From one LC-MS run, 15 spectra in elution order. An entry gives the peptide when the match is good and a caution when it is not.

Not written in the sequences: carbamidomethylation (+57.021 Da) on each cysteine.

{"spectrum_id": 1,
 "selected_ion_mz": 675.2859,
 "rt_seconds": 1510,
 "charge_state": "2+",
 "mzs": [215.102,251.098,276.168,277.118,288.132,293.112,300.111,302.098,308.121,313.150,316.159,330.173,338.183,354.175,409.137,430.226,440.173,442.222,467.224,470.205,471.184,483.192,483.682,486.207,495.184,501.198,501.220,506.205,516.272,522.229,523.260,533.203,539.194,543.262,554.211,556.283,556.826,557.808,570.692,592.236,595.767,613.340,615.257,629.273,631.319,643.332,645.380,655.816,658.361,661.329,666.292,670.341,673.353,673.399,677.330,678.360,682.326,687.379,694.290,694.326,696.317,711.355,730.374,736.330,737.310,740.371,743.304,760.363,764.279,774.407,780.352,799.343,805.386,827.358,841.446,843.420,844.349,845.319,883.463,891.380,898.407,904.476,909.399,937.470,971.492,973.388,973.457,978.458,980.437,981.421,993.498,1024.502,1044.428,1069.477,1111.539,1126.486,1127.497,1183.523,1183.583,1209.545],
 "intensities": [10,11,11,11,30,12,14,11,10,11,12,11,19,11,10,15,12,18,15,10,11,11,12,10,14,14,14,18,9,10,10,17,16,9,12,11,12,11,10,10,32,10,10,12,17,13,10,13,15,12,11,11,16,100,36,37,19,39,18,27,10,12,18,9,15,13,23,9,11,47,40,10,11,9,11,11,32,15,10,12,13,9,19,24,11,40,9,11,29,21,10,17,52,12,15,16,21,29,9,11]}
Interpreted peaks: y3 +YER 467.22, y5 +M[+15.9949]E 743.30, y6 +T 844.35, y7 +E 973.39, y8 +A 1044.43, y6-CH4SO 780.35, y7-CH4SO 909.40, y9-CH4SO 1127.50, b3-H2O 288.13
Putative peptide: ASFAETM[+15.9949]EYER [90%]

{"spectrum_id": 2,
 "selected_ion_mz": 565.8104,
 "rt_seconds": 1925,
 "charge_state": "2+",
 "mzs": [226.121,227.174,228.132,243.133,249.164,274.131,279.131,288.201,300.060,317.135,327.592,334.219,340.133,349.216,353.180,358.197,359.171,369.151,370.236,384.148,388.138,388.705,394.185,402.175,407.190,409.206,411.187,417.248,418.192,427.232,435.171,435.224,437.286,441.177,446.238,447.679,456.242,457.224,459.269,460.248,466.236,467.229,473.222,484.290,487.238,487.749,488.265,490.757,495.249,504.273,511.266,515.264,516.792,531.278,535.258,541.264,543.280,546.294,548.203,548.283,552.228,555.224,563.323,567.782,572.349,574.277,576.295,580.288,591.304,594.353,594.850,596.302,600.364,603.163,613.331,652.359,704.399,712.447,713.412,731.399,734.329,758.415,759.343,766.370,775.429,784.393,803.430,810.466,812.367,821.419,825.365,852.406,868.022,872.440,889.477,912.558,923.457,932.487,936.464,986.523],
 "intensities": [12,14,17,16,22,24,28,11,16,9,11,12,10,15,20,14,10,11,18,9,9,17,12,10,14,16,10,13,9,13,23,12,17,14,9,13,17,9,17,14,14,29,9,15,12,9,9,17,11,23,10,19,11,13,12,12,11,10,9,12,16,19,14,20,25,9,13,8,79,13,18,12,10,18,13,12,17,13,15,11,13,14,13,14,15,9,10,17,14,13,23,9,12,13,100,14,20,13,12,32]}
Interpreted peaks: y3 +LER 417.25, y4 +S 504.27, y5 +S 591.30, y6 +L 704.40, y7 +A 775.43, y8 +N 889.48, b4 427.23, y5-NH3 574.28, y7-NH3 758.42, y8-NH3 872.44
Putative peptide: LQNALSSLER [99%]

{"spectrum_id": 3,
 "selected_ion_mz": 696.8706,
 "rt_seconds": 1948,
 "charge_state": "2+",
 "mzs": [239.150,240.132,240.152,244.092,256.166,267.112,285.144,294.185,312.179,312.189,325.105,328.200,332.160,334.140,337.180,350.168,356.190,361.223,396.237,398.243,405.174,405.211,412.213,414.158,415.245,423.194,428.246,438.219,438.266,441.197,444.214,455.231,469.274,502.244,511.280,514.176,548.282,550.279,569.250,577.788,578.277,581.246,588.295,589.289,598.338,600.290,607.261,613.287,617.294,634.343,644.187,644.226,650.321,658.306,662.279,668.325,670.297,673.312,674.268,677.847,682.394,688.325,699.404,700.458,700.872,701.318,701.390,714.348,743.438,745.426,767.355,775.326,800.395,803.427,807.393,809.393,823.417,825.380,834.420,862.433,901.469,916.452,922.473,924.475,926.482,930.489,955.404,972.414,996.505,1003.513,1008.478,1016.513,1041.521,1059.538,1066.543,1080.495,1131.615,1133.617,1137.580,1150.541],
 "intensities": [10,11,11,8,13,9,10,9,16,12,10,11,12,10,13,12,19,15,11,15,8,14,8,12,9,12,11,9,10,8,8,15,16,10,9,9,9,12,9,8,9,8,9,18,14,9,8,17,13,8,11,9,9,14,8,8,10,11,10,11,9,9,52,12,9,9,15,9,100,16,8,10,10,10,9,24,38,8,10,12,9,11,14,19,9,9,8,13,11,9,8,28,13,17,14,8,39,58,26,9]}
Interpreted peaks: y5 613.29, y7 +PI 823.42, y7++ 412.21, y8 +T 924.48, y10 +AA 1066.54, y11 +A 1137.58, b3 +AAI 256.17, b5 +AA 398.24, b6 +A 469.27
Putative peptide: AAIAAATPITYDSK [90%]

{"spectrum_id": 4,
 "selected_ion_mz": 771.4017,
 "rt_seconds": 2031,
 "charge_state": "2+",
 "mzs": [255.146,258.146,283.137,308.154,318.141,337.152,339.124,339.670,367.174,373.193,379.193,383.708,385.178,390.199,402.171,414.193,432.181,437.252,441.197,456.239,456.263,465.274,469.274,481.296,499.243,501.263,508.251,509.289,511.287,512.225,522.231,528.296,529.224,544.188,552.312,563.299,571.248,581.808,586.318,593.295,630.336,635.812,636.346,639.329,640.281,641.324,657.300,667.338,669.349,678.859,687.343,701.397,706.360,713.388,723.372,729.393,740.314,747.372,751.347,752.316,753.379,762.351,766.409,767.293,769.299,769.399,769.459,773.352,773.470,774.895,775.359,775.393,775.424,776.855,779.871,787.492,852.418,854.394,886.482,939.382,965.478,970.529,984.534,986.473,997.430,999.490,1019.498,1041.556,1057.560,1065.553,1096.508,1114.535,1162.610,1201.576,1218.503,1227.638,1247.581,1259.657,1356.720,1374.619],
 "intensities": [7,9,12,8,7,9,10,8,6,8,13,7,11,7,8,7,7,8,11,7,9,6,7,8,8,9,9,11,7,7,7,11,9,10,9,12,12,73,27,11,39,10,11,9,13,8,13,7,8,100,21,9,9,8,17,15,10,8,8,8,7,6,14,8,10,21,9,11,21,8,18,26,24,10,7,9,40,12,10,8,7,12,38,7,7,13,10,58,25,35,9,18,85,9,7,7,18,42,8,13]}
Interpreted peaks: y4 552.31, y5 +D 667.34, y6 +V 766.41, y9 +PTT 1065.55, y10 +P 1162.61, y10++ 581.81, y11 +P 1259.66, y11++ 630.34, y12 +P 1356.72, y12++ 678.86, b3 +ANP 283.14, a3 255.15
Putative peptide: ANPPPPTTVDYITR [99%]

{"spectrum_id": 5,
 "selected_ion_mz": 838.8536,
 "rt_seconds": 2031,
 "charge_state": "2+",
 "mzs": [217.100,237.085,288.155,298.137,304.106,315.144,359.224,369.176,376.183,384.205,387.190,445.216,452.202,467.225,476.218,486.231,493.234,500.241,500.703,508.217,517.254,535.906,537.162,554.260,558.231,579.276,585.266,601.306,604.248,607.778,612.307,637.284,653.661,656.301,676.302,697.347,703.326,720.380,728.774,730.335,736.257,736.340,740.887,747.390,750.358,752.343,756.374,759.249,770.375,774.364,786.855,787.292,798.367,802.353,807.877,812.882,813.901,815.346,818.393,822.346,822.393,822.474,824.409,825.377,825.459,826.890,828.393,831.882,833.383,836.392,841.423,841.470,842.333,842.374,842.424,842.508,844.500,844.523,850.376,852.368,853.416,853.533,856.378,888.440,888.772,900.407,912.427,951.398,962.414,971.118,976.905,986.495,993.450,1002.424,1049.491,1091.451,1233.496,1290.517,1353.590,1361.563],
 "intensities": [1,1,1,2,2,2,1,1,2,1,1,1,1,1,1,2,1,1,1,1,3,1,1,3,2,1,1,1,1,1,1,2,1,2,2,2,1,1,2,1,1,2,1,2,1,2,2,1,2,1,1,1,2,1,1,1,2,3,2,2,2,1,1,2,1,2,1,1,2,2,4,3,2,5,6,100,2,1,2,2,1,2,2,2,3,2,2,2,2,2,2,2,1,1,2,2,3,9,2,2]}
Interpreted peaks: y4 554.26, y8 1002.42, y11 +GSS 1233.50, y12 +G 1290.52, y13 +A 1361.56, b4 387.19, b3-H2O 298.14, b4-H2O 369.18, a3 288.16
Putative peptide: DSLAGGSSEGDFEYSR [90%]

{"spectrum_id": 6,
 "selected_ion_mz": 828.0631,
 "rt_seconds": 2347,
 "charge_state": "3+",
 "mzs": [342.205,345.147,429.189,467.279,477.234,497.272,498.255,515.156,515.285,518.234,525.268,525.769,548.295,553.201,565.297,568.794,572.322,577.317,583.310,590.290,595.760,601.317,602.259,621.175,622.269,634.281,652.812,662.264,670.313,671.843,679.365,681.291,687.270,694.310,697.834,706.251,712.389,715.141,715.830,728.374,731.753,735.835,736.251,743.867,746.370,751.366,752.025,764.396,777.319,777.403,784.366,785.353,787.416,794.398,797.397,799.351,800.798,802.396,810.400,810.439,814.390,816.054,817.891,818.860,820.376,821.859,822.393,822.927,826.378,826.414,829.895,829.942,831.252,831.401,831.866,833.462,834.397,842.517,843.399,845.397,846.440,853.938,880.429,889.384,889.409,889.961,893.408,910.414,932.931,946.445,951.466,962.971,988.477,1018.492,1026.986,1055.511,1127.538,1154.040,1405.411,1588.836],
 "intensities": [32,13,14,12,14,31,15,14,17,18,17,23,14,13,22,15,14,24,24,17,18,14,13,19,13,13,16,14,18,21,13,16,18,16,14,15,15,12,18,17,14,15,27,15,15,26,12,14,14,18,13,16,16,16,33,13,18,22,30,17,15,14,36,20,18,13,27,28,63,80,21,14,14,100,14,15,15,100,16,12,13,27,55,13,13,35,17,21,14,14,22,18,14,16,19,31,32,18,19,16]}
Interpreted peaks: y5 577.32, y8 +SDT 880.43, y9 +A 951.47, y10++ +V 525.77, y11++ +E 590.29, y15++ 797.40, y16++ +I 853.94, y18++ +M[+15.9949]A 962.97, y20++ +GQ 1055.51, y22++ +GS 1127.54, y22+++ 752.03, b9 889.41, y19-NH3++ 1018.49, b7-H2O 687.27, parent-NH3+++ 822.39
Putative peptide: IDGSGQM[+15.9949]AITVDVEVASDTPHPAR [90%]

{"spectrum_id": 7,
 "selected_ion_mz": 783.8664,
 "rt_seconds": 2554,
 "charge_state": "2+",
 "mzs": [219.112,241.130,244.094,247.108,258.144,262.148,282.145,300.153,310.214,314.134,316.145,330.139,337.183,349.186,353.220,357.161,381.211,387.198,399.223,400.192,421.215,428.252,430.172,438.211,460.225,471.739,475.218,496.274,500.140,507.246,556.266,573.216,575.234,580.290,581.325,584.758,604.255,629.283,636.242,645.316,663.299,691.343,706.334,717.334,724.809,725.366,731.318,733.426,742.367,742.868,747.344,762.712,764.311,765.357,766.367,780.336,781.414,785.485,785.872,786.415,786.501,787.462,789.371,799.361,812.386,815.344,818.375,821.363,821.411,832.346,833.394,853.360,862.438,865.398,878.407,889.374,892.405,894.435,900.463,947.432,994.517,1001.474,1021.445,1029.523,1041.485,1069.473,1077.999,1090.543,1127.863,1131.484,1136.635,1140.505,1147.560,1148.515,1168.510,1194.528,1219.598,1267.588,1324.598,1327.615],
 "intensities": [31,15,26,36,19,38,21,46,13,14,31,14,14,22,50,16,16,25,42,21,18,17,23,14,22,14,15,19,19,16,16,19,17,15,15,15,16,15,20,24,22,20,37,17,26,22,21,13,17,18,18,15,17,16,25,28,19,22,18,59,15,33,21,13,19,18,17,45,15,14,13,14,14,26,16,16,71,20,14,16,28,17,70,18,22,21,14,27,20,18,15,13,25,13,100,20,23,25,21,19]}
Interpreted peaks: y2 +SR 262.15, y3 +S 349.19, y6 +EDI 706.33, y7 +D 821.36, y8 +A 892.41, y9 +E 1021.45, y10 +F 1168.51, y10++ 584.76, y11 +V 1267.59, y12 +G 1324.60, b3 +EIG 300.15, b4 +V 399.22, b3-H2O 282.15, b4-H2O 381.21
Putative peptide: EIGVFEADEDISSR [99%]

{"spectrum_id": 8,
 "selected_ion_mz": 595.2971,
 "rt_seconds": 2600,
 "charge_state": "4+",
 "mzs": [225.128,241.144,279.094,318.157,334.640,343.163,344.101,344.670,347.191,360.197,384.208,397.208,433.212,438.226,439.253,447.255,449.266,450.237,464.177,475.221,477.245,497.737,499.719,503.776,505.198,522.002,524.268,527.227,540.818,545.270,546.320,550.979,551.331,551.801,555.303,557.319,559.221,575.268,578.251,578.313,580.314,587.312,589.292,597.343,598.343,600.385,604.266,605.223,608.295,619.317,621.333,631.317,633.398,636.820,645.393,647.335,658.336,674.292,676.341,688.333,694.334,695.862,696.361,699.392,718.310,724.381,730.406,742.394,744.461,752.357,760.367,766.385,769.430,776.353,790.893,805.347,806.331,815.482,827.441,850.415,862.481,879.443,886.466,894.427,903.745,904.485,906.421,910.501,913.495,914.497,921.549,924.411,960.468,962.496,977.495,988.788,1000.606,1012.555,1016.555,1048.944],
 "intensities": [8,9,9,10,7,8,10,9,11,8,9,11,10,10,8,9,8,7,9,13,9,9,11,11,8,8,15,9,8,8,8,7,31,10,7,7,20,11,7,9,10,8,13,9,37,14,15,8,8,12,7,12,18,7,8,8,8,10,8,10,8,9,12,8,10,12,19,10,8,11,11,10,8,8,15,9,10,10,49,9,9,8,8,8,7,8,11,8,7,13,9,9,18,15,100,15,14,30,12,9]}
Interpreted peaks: y3 +AEK 347.19, y5 +FH 631.32, y7 +PV 827.44, y9 +GK 1012.56, y20+++ 760.37, b3 +VM[+15.9949]I 360.20, b4 +D 475.22, b5 +E 604.27, b7 +SN 805.35, y16-NH3++ 879.44
Putative peptide: VM[+15.9949]IDESNLADYVGKPVFHAEK [90%]

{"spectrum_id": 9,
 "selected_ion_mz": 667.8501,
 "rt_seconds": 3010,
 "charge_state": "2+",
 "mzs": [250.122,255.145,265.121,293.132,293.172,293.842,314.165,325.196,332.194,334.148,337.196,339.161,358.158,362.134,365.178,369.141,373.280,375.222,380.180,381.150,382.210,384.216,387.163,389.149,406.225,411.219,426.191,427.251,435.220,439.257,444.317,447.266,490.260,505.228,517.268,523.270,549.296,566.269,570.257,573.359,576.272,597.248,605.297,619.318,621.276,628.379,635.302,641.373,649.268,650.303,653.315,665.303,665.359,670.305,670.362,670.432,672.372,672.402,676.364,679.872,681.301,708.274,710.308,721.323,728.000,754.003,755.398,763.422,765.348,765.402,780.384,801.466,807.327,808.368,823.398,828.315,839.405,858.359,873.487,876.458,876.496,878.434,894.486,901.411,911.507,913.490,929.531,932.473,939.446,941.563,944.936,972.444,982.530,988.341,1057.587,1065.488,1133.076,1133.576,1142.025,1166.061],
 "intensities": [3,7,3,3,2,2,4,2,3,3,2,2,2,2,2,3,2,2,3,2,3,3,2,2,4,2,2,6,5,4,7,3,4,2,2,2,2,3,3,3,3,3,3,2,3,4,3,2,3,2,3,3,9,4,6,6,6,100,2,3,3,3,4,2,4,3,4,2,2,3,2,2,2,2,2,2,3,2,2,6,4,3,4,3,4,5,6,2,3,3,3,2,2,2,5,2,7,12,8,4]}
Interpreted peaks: y3 +LLK 373.28, y4 +A 444.32, y5 +E 573.36, y7 +EV 801.47, y8 +Q 929.53, y9 +Q 1057.59, b3-NH3 389.15
Putative peptide: NYQQEVEALLK [90%]

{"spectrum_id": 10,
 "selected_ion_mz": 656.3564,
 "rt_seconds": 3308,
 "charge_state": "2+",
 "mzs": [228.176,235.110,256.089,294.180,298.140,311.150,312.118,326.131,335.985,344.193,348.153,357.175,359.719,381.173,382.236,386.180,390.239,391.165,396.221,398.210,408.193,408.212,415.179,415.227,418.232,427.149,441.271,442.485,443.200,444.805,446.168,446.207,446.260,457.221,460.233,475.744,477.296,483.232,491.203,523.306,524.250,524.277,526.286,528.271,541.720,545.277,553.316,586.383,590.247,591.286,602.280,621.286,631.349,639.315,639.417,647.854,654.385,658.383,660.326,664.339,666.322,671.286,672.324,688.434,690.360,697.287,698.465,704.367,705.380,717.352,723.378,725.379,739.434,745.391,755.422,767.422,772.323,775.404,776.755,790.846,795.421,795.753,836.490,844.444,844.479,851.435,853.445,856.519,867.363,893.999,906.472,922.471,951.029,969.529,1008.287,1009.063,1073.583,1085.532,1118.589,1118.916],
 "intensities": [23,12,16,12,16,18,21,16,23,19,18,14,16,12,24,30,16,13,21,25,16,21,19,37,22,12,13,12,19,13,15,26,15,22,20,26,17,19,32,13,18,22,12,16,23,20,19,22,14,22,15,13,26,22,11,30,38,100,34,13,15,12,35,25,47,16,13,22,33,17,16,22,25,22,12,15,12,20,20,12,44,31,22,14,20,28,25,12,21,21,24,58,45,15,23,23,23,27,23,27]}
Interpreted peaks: y5 591.29, y6 +I 704.37, y7 +F 851.44, y8 +A 922.47, y9 +Y 1085.53, b3 +IIY 390.24
Putative peptide: IIYAFISNWGK [90%]

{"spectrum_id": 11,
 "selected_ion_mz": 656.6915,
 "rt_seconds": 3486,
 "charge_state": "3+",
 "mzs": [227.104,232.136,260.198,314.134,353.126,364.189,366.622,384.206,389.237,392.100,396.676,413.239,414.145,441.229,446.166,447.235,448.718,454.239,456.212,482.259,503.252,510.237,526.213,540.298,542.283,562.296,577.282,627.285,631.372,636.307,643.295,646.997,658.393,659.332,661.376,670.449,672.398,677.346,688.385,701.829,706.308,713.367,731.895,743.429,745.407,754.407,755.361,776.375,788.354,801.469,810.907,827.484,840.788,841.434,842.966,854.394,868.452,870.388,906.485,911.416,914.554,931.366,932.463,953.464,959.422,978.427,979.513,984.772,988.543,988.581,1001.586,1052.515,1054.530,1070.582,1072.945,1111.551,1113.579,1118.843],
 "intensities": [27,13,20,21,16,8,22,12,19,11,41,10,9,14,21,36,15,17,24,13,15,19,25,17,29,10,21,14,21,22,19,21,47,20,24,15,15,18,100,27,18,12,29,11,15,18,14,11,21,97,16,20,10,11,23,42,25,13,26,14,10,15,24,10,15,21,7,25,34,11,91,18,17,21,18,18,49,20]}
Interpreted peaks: y2 +LK 260.20, y3 +E 389.24, y5 +EL 631.37, y6 +G 688.39, y7 +L 801.47, y8 +L 914.55, y9 +S 1001.59, b8 854.39, b10 +LS 1054.53, internal LLGE 413.24, internal KNPN 454.24
Putative peptide: VDDKNPNALSLLGELELK [90%]

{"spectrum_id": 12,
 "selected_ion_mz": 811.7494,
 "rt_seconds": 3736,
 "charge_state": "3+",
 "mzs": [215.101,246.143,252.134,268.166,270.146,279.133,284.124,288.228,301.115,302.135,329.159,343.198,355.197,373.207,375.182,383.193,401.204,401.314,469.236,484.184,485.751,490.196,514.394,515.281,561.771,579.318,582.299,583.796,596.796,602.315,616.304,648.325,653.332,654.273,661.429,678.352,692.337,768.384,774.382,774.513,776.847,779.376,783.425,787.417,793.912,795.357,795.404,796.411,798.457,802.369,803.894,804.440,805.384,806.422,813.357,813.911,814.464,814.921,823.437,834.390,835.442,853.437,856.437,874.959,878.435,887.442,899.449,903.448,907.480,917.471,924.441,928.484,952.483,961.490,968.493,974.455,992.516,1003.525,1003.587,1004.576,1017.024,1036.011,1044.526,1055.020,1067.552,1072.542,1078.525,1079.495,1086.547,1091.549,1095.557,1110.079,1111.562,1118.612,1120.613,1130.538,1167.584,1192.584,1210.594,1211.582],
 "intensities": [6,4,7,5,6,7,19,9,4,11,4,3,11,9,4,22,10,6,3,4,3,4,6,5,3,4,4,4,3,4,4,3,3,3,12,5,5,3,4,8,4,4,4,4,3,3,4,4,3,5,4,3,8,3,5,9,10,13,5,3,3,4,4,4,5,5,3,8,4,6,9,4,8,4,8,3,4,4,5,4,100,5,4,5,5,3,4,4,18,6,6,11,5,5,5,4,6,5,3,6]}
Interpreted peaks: y6 692.34, y17++ 968.49, y18++ +P 1017.02, y20++ +SV 1110.08, y21++ +D 1167.58, b2 +VD 215.10, b3 +S 302.14, b4 +V 401.20, b15++ 814.92, y7-H2O 787.42, y10-NH3++ 616.30, b3-H2O 284.12, b4-H2O 383.19, b20-H2O++ 1078.53, a4 373.21
Putative peptide: VDSVPTSSLEGIKEWLDTTDIK [90%]

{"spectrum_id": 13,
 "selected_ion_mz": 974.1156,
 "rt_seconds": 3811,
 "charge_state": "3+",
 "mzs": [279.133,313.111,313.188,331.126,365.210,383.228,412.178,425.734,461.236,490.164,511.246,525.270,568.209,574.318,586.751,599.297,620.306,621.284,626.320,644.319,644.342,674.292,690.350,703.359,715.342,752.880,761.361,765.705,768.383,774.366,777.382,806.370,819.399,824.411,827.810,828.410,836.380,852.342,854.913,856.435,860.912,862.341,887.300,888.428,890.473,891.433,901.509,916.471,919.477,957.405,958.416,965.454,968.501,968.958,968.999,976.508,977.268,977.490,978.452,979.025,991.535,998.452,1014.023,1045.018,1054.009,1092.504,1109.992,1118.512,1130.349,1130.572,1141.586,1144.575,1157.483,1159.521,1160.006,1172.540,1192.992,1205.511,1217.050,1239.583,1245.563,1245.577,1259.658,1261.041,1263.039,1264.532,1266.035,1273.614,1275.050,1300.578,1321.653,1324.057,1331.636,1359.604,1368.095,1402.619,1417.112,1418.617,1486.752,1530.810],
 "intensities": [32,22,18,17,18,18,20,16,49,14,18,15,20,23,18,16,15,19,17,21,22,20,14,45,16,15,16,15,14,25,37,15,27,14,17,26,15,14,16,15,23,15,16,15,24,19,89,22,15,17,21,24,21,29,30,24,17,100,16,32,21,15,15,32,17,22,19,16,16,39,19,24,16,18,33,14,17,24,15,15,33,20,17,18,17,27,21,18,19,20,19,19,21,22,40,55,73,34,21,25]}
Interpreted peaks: y4 461.24, y5 +I 574.32, y6 +E 703.36, y8 +NV 916.47, b3 +DQS 331.13, b6 +VLT 644.32, y10-NH3 1141.59, b3-H2O 313.11, b4-H2O 412.18, b5-H2O 525.27, b6-H2O 626.32
Putative peptide: DQSVLTDGDVNNEIDM[+15.9949]LENVEIGEQK [60%]

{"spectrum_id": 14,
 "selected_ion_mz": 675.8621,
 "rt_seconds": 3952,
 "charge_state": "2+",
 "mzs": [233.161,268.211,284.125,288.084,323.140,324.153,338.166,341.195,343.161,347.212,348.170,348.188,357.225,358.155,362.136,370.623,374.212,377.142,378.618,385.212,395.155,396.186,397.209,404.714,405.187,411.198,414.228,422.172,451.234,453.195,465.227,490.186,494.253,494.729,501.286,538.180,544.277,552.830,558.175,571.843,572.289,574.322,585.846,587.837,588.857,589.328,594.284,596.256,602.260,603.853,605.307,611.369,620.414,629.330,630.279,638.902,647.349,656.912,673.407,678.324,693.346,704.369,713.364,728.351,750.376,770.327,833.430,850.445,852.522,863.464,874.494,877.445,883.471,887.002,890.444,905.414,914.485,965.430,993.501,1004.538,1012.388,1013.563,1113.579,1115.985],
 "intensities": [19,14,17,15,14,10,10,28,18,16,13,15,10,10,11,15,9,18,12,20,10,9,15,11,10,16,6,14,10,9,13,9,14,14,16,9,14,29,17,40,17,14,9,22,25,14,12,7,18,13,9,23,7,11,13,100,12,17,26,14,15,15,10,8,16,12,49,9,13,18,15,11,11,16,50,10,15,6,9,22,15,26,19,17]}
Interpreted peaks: y5 647.35, y6 +W 833.43, y7 +G 890.44, b3 +SLF 348.19, b6 +LGW 704.37, y5-H2O 629.33
Putative peptide: SLFLGWFEPVR [90%]

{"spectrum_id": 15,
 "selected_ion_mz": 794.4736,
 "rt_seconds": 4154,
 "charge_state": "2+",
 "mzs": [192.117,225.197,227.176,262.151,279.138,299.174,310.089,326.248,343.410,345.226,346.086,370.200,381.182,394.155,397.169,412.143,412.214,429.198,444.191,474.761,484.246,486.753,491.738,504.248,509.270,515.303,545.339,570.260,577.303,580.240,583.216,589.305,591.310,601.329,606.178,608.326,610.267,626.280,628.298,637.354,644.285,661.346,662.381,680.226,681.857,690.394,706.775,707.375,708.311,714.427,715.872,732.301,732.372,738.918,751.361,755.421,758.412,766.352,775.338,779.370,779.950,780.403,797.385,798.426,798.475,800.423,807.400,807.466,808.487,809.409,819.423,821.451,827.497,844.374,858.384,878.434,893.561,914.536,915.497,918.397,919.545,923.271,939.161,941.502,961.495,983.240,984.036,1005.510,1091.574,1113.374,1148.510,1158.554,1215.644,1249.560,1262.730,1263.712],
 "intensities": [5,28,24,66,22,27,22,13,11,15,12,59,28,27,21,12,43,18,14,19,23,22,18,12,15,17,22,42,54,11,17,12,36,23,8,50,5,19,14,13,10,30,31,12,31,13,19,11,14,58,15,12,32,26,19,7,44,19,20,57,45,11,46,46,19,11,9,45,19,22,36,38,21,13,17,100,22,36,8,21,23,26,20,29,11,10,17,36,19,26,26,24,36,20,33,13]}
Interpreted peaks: y3 +GLR 345.23, y5 +LS 545.34, y7 +YV 807.47, y11 1262.73, b3 +LVL 326.25
Putative peptide: LVLVDQLYVLSGLR [90%]

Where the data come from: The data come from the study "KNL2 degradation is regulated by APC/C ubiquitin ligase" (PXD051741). Taxon: Arabidopsis thaliana. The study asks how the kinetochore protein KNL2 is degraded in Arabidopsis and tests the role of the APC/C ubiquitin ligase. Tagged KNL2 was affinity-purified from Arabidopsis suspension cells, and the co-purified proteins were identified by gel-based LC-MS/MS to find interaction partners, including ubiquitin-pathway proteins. Digestion protease: trypsin. Measurements were performed with maXis as the instrument.